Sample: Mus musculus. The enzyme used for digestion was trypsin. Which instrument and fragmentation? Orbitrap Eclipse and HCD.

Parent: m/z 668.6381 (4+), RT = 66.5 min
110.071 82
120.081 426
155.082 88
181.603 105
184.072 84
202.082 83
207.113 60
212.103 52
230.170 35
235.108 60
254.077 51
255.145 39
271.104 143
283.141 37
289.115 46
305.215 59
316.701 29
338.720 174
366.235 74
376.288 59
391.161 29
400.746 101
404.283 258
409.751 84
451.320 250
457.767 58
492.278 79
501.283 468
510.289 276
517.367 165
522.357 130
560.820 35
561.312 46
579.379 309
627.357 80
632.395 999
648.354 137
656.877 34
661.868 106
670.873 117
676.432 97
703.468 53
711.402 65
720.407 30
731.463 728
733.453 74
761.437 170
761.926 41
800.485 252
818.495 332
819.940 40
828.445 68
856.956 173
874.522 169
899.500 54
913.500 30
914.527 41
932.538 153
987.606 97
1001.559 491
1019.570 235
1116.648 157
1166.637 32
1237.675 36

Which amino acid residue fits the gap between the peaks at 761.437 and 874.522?
The match is leucine or isoleucine (L/I): gap 113.085, residue mass 113.084.

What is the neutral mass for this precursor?
Subtract 1.00728 from the m/z and multiply the result by 4: 2670.523 Da.

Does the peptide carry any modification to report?
Yes - a TMTpro tag on the N-terminus and a TMTpro tag on K20.

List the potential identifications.
[TMTpro]-VEDIILEHSVTDGLLGPGAK[TMTpro] - 0.99

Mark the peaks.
{"451.320": "y1", "522.357": "y2", "579.379": "y3", "676.432": "y4", "338.720": "y4++", "733.453": "y5", "899.500": "y15++", "404.283": "b1", "648.354": "b3", "761.437": "b4", "874.522": "b5", "987.606": "b6", "1116.648": "b7", "627.357": "b8++", "670.873": "b9++", "720.407": "b10++", "828.445": "b12++", "856.956": "b13++", "913.500": "b14++", "661.868": "b9-H2O++", "711.402": "b10-H2O++", "761.926": "b11-H2O++", "376.288": "a1", "212.103": "internal GPG", "283.141": "internal GPGA", "110.071": "imm H", "305.215": "cleaved tag"}

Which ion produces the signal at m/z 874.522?
The annotation at m/z 874.522 is b5, which stands for the first 5 residues (VEDII), charge 1+.

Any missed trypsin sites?
The peptide contains none.

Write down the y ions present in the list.
y1, y2, y3, y4, y5 and y15.